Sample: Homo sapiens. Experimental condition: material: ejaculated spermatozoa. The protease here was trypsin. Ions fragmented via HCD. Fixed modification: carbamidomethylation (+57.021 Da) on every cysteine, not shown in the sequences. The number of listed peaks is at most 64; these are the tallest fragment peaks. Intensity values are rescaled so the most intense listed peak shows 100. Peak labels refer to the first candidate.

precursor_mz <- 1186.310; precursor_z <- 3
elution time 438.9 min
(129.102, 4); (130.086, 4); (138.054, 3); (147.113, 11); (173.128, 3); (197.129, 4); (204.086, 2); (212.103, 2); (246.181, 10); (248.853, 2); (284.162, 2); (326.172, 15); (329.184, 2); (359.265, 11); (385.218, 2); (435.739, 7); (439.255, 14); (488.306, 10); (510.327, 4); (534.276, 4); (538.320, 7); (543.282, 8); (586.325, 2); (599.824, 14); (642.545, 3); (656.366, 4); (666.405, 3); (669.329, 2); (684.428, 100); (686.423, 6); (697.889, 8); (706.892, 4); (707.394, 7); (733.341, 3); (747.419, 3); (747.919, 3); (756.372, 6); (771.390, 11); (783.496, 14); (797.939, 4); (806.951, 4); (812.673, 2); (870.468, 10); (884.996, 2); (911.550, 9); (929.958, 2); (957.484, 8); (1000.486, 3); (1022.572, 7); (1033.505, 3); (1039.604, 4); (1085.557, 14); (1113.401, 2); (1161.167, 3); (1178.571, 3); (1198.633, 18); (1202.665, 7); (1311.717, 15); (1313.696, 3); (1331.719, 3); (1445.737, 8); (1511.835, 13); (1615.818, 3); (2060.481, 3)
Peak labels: 147.113 is y_1 +K, 246.181 is y_2 +V, 359.265 is y_3 +I, 488.306 is y_4 +E, 684.428 is y_6 +PV, 783.496 is y_7 +V, 911.550 is y_8 +Q, 1039.604 is y_9 +Q, 1202.665 is y_10 +Y, 1331.719 is y_11 +Q[Deamidated], 385.218 is b_3 +RID, 656.366 is b_6 +GLT, 771.390 is b_7 +D, 870.468 is b_8 +V, 435.739 is b_8^2+, 957.484 is b_9 +S, 1085.557 is b_10 +Q, 543.282 is b_10^2+, 1198.633 is b_11 +I, 599.824 is b_11^2+, 1311.717 is b_12 +I, 706.892 is b_13^2+ +T, 1511.835 is b_14 +V, 806.951 is b_15^2+ +T, 129.102 is y_1-H2O, 130.086 is y_1-NH3, 666.405 is y_6-H2O, 1022.572 is y_9-NH3, 1313.696 is y_11-H2O, 534.276 is b_10-H2O^2+, 697.889 is b_13-H2O^2+, 747.419 is b_14-H2O^2+, 747.919 is b_14-NH3^2+, 797.939 is b_15-H2O^2+, 197.129 is int. VP, 326.172 is int. PVE, 329.184 is int. SQI, 439.255 is int. PVEI, 538.320 is int. PVEIV
Hits: {"RIDGLTDVSQIITVTVQTGLDQ[Deamidated]YQQVPVEIVK": "75%", "RIDGLTDVSQIITVTVQ[Deamidated]TGLDQYQQVPVEIVK": "20%", "RIDGLTDVSQIITVTVQTGLDQYQQVPVEIVK at M+1": "5%"}